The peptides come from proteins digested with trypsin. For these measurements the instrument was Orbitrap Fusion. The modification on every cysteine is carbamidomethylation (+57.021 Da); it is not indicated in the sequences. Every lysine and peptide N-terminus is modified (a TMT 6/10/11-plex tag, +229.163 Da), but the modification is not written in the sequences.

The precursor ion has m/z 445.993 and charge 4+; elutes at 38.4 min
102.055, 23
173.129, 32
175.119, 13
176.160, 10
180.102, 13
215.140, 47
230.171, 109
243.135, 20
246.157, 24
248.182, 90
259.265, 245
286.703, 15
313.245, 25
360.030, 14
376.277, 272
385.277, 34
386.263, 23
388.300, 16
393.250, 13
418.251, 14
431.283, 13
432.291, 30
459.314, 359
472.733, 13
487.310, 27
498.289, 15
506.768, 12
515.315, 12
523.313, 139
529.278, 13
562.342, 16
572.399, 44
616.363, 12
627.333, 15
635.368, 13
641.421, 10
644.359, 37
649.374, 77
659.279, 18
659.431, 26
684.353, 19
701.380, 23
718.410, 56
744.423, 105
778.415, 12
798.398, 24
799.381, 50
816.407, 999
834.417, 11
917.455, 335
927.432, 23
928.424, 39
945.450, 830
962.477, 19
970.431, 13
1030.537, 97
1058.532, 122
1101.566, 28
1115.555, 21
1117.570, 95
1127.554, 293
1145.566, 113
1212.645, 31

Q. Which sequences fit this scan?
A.
- REEGDEISLM[+15.9949]K: confident, 99%

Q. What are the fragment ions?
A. 816.407 [b5], 945.450 [b6], 459.314 [y2-CH4SO], 917.455 [a6], 1127.554 [b8-H2O], 376.277 [y1], 523.313 [y2], 1058.532 [b7], 1145.566 [b8], 230.171 [whole tag], 1030.537 [a7], 1117.570 [a8], 799.381 [b5-NH3], 215.140 [EI-CO internal], 572.399 [y3-CH4SO], 928.424 [b6-NH3], 644.359 [b3], 659.431 [y4-CH4SO], 798.398 [b5-H2O], 102.055 [E immonium], 927.432 [b6-H2O], 701.380 [b4], 243.135 [EI internal], 684.353 [b4-NH3], 627.333 [b3-NH3], 498.289 [b2-NH3], 515.315 [b2], 616.363 [a3]